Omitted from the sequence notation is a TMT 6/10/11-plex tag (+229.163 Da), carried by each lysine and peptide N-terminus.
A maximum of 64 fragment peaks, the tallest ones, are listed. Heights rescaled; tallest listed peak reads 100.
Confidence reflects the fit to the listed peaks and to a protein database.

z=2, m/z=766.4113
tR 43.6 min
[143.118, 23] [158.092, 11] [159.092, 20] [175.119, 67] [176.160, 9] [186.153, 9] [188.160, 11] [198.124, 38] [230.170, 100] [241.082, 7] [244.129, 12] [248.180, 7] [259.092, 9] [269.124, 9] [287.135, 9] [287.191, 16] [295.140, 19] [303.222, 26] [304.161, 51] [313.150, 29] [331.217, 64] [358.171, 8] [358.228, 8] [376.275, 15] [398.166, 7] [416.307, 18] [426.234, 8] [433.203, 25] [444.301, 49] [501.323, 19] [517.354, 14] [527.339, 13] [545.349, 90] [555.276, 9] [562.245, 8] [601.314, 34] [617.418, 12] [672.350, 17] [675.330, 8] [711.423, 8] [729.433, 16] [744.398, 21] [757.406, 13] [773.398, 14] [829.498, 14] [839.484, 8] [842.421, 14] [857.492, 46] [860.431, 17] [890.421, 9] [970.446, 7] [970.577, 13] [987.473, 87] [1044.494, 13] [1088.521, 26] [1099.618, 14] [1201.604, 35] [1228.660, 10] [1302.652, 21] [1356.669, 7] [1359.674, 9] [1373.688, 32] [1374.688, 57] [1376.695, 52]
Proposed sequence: TLTPSQIEEER
Match probability: 0.99
Modified residues: only the fixed ones
Formula: C62[13C]4H111N16[15N]O24
Precursor mass error: -0.8 ppm
Share of listed intensity explained: 64%
Backbone bonds with an ion: 10 of 10
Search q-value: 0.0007
What each peak is:
[143.118, 23] [?] [158.092, 11] [y1-NH3] [159.092, 20] [?] [175.119, 67] [y1] [176.160, 9] [?] [186.153, 9] [?] [188.160, 11] [?] [198.124, 38] [?] [230.170, 100] [cleaved tag] [241.082, 7] [internal EE-H2O] [244.129, 12] [?] [248.180, 7] [?] [259.092, 9] [internal EE] [269.124, 9] [?] [287.135, 9] [y2-NH3] [287.191, 16] [?] [295.140, 19] [internal PSQ-H2O] [303.222, 26] [a1] [304.161, 51] [y2] [313.150, 29] [internal PSQ] [331.217, 64] [b1] [358.171, 8] [?] [358.228, 8] [?] [376.275, 15] [?] [398.166, 7] [?] [416.307, 18] [a2] [426.234, 8] [internal PSQI] [433.203, 25] [y3] [444.301, 49] [b2] [501.323, 19] [?] [517.354, 14] [a3] [527.339, 13] [b3-H2O] [545.349, 90] [b3] [555.276, 9] [internal PSQIE] [562.245, 8] [y4] [601.314, 34] [?] [617.418, 12] [?] [672.350, 17] [?] [675.330, 8] [y5] [711.423, 8] [b5-H2O] [729.433, 16] [b5] [744.398, 21] [?] [757.406, 13] [p-H2O++] [773.398, 14] [?] [829.498, 14] [a6] [839.484, 8] [b6-H2O] [842.421, 14] [?] [857.492, 46] [b6] [860.431, 17] [?] [890.421, 9] [y7] [970.446, 7] [y8-NH3] [970.577, 13] [b7] [987.473, 87] [y8] [1044.494, 13] [?] [1088.521, 26] [y9] [1099.618, 14] [b8] [1201.604, 35] [y10] [1228.660, 10] [b9] [1302.652, 21] [?] [1356.669, 7] [?] [1359.674, 9] [?] [1373.688, 32] [?] [1374.688, 57] [?] [1376.695, 52] [?]

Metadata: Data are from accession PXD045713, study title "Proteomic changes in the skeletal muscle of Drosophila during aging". Origin (species): Drosophila melanogaster. Experimental condition: run type: fraction series; strain: w1118; material: thorax (skeletal muscle), male; mixed conditions: age 1 week and 8 weeks; fraction: 7. Digest: trypsin. Recorded with HCD fragmentation (instrument: Orbitrap Fusion).